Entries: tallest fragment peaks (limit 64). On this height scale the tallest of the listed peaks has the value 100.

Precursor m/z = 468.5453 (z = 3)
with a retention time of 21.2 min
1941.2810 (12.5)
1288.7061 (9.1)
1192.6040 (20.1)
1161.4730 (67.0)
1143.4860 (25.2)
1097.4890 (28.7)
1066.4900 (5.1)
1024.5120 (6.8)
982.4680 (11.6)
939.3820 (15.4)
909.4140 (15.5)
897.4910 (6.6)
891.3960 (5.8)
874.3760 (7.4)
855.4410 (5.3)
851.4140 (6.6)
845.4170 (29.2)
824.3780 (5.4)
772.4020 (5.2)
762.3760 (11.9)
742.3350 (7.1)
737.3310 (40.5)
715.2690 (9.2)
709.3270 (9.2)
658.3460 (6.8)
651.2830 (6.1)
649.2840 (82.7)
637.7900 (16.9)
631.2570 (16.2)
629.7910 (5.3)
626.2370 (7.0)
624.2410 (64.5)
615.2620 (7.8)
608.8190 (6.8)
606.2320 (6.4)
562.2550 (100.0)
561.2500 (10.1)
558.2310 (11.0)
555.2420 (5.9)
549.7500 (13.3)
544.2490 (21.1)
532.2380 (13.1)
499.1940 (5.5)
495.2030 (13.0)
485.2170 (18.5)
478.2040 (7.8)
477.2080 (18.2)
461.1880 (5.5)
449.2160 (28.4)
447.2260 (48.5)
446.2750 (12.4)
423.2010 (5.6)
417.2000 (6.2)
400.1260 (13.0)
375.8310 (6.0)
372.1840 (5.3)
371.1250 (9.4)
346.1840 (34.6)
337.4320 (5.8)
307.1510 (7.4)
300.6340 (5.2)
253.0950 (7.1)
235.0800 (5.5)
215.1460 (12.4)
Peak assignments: {"346.1840": "y3", "400.1260": "int. N(deam)HM(ox)", "447.2260": "y4", "477.2080": "b4-H2O", "485.2170": "int. HM(ox)LS", "544.2490": "y5-H2O", "558.2310": "b10++", "562.2550": "y5", "615.2620": "b11++", "624.2410": "b5-H2O", "637.7900": "y11++", "649.2840": "y6", "737.3310": "b6-H2O", "762.3760": "y7", "891.3960": "y8-H2O", "909.4140": "y8", "939.3820": "b8-H2O", "982.4680": "y9-CH4SO", "1097.4890": "y10-CH4SO", "1143.4860": "y10-H2O", "1161.4730": "y10"}
Ranking:
1. ELN(deam)HM(ox)LSDTGNR | 0.95
PTMs: deamidation on N3 and oxidation on M5 | Elemental formula: C55H90N18O23S | Error: -0.4 ppm | Intensity explained: 63% | Bonds covered: 10 of 11 | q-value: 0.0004 | Neutral mass: 1402.614 Da | Stretches of unproven order: N3-H4

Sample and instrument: The sample was obtained from Homo sapiens. Conditions of this sample: material: esophageal biopsy. Peptides were produced with trypsin as the protease. The spectra were recorded on timsTOF Pro 2.